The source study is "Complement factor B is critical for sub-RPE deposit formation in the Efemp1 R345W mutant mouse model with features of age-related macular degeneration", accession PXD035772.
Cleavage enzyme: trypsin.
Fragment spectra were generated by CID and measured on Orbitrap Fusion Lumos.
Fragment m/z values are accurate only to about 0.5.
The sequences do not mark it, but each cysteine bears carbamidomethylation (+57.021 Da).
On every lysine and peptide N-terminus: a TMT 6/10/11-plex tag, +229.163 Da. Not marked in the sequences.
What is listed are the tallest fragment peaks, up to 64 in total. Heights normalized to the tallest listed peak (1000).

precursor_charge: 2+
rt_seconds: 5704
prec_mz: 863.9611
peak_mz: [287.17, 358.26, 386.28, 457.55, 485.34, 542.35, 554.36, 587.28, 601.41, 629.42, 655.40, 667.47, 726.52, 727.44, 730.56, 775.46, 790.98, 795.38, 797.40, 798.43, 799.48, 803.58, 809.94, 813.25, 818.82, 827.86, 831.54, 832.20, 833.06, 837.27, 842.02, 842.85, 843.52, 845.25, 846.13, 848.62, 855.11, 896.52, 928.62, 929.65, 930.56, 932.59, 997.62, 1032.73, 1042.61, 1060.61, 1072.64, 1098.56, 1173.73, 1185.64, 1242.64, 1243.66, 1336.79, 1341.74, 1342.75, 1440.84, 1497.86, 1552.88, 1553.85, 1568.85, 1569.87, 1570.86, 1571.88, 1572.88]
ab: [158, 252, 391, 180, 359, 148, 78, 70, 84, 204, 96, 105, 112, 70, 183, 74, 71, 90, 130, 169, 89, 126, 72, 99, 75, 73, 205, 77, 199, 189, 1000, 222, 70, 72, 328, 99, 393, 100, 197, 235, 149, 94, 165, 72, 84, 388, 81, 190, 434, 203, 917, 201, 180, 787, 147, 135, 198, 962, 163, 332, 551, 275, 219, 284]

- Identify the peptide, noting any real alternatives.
  - GVVGSTTTQLYTDR [near certain]

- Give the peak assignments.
  554.36 y4, 667.47 y5, 795.38 y6, 896.52 y7, 997.62 y8, 1098.56 y9, 1185.64 y10, 1242.64 y11, 1341.74 y12, 1440.84 y13, 287.17 b1, 386.28 b2, 485.34 b3, 542.35 b4, 629.42 b5, 730.56 b6, 831.54 b7, 932.59 b8, 1060.61 b9, 1173.73 b10, 1336.79 b11, 1552.88 b13, 1042.61 b9-H2O, 358.26 a2, 601.41 a5, 1032.73 a9, 855.11 p-H2O++, 1243.66 y11 iso1, 1342.75 y12 iso1, 1553.85 b13 iso1

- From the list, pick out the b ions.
  b1, b2, b3, b4, b5, b6, b7, b8, b9, b10, b11 and b13.

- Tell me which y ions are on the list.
  y4, y5, y6, y7, y8, y9, y10, y11, y12 and y13.